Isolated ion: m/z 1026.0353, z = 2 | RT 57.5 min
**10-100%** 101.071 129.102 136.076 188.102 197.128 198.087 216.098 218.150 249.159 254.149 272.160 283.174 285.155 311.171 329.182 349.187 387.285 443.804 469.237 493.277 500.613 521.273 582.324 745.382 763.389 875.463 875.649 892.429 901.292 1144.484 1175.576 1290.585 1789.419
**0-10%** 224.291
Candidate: NTIASLYIGQVQQNTAMAK, 90%
Molecular formula: C88H147N25O29S
Monoisotopic mass: 2050.0517 Da
Error: +2.1 ppm
Matched intensity: 71%
Backbone bonds with an ion: 7 of 18
Source protein: Oligopeptidase F (pepF, A0A0B7GXV6)
Annotation:
b2: 216.098
y11: 1175.576
b3-H2O: 311.171
b2-H2O: 198.087
b3: 329.182
y2: 218.150
immonium Y: 136.076
internal IAS-H2O: 254.149
y5: 521.273
a2: 188.102
b6-H2O: 582.324
b7-H2O: 745.382
y1-H2O: 129.102
b5-H2O: 469.237
b7: 763.389
y3: 349.187
immonium Q: 101.071
internal GQV: 285.155
internal IAS: 272.160

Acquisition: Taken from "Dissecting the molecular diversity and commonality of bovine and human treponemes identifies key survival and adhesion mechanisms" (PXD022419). The proteins underwent trypsin digestion. For these measurements the instrument was Q Exactive.